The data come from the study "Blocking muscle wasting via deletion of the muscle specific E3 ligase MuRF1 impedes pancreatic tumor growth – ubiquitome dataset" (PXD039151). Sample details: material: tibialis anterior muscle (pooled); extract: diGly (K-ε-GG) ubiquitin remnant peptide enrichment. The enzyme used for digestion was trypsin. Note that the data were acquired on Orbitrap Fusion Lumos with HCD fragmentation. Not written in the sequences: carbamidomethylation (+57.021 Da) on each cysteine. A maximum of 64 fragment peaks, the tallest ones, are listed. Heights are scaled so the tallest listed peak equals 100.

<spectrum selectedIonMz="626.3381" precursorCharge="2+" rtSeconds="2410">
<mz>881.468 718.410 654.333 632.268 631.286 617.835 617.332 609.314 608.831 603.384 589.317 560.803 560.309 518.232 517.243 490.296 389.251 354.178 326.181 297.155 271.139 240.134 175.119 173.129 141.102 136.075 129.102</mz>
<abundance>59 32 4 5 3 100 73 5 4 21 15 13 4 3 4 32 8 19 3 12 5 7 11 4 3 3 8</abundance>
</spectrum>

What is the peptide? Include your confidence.
QK[GG]YDITTLR
Confidence in the match: 0.99

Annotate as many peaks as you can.
617.835 (parent-NH3 2+), 617.332 (parent-H2O 2+), 881.468 (y7), 490.296 (y4), 718.410 (y6), 603.384 (y5), 354.178 (b2-NH3), 175.119 (y1), 389.251 (y3), 632.268 (b4-NH3), 517.243 (b3-NH3), 136.075 (immonium Y), 631.286 (b4-H2O)

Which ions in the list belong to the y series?
y1, y3, y4, y5, y6 and y7.

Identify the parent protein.
Troponin T, fast skeletal muscle (Tnnt3, Q9QZ47), residues 238 to 246.

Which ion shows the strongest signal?
m/z: 617.835 | Ion: parent-NH3 2+ | Description: the whole peptide after loss of ammonia